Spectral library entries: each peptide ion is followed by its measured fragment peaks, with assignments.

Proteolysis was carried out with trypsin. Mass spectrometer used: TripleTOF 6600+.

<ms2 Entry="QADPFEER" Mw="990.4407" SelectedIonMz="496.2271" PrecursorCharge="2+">
<m_z>1387.708 1330.690 1250.599 1115.571 1020.412 1000.432 974.392 973.439 965.477 947.295 935.532 863.381 836.456 793.364 792.357 694.301 694.251 677.331 663.824 622.840 622.324 621.365 593.821 580.271 478.252 433.207 339.663 339.167 304.163 298.102 297.118 286.149 263.083 244.129 200.109 199.106 183.076 172.105 129.102</m_z>
<intensity>15.8 73.9 4.8 4.5 4.5 4.5 4.5 100.0 4.5 4.5 21.4 32.0 26.4 15.8 10.6 10.6 5.3 94.9 10.6 15.8 47.4 31.7 21.1 26.4 15.8 21.1 21.1 47.5 48.7 21.1 15.8 10.6 10.6 10.6 10.6 10.6 10.6 10.6 73.8</intensity>
<label>"" "" "" "" "" "" "" "" "" "" "" "y7" "" "" "y6" "" "" "y5" "" "" "" "" "" "y4" "" "y3" "" "y5^2" "y2" "b3-17" "b3-18" "y2-18" "" "" "" "" "b2-17" "a2" ""</label>
</ms2>
How sure: 99%

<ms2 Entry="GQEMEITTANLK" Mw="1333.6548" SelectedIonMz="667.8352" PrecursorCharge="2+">
<m_z>1333.738 1333.591 1167.613 1165.625 1149.594 1137.476 1101.574 1054.551 1052.511 1035.425 1020.543 899.473 898.450 889.503 832.408 760.458 739.433 719.322 649.285 647.374 647.284 617.774 610.296 567.300 546.325 524.774 446.170 429.091 415.033 400.994 370.248 359.033 355.073 341.018 315.133 281.053 221.086 207.031 186.087 147.066</m_z>
<intensity>27.6 17.9 9.9 5.6 19.7 8.5 5.6 5.6 5.4 4.4 21.1 7.1 5.6 16.9 22.4 19.7 6.4 15.5 23.1 16.9 21.3 18.3 5.6 7.0 12.7 5.9 5.6 82.2 5.6 5.6 7.0 5.6 51.4 100.0 12.7 18.3 22.6 8.5 14.1 7.0</intensity>
<label>"" "" "" "" "y10" "" "" "" "" "" "y9" "" "" "y8" "" "y7" "" "" "" "y6" "" "" "" "" "y5" "" "b4" "" "" "" "" "" "" "" "b3" "" "" "" "b2" ""</label>
</ms2>
How sure: 99%